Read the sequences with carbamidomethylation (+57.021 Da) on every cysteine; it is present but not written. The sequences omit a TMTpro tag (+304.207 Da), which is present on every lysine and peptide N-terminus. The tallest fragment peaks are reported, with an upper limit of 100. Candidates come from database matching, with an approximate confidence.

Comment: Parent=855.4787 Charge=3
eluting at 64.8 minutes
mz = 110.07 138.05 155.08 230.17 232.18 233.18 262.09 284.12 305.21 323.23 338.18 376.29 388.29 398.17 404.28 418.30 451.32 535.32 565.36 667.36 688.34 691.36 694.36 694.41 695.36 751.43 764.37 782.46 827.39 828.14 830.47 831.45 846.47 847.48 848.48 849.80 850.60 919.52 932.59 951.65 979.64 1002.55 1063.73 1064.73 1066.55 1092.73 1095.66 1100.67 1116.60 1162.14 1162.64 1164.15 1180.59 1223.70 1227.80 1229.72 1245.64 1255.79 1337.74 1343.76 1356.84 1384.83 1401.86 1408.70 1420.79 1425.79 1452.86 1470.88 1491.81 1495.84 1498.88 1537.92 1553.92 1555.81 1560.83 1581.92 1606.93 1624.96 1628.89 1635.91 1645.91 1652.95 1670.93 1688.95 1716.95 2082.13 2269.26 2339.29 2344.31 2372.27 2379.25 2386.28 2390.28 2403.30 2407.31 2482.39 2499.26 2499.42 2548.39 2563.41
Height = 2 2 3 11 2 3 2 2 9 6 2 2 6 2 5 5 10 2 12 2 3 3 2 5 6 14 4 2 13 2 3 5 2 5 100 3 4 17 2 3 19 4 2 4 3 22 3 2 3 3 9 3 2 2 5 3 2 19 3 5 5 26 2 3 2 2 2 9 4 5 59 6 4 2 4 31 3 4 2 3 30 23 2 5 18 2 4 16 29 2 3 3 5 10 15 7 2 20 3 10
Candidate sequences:
1) LKEIYENM(ox)APGENK - secure, 99%
Modifications: oxidation on M8
Monoisotopic mass: 2563.4138 Da
Share of listed intensity explained: 62%
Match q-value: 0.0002
From protein: 26S proteasome non-ATPase regulatory subunit 2 (Psmd2, Q4FZT9)
Protein positions: 106-119
Observed mass: 2563.414 Da
Peak labels: 155.08 [internal-PG] | 262.09 [internal-NM(ox)] | 284.12 [internal-PGE] | 305.21 [intact tag] | 398.17 [internal-PGEN] | 418.30 [b1] | 451.32 [y1] | 565.36 [y2] | 694.41 [y3] | 751.43 [y4] | 830.47 [y5-H2O] | 831.45 [y5-NH3] | 848.48 [y5] | 849.80 [precursor-NH3 3+] | 850.60 [b2] | 919.52 [y6] | 951.65 [a3] | 979.64 [b3] | 1002.55 [y7-CH4SO] | 1064.73 [a4] | 1066.55 [y7] | 1092.73 [b4] | 1116.60 [y8-CH4SO] | 1180.59 [y8] | 1227.80 [a5] | 1245.64 [y9-CH4SO] | 1255.79 [b5] | 1356.84 [a6] | 1384.83 [b6] | 1408.70 [y10-CH4SO] | 1470.88 [a7] | 1498.88 [b7] | 1581.92 [b8-CH4SO] | 1628.89 [b8-NH3] | 1645.91 [b8] | 1652.95 [b9-CH4SO] | 1688.95 [a9] | 1716.95 [b9]

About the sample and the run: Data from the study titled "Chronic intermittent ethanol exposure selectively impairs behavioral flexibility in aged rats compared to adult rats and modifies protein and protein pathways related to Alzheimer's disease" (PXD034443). Species sampled: Rattus norvegicus. Conditions of this sample: material: hippocampus; time: young adult (8 weeks old at start); tmt mix: ethanol gavage and water gavage rats; fraction: 6. enzyme=trypsin. Measured on Q Exactive HF.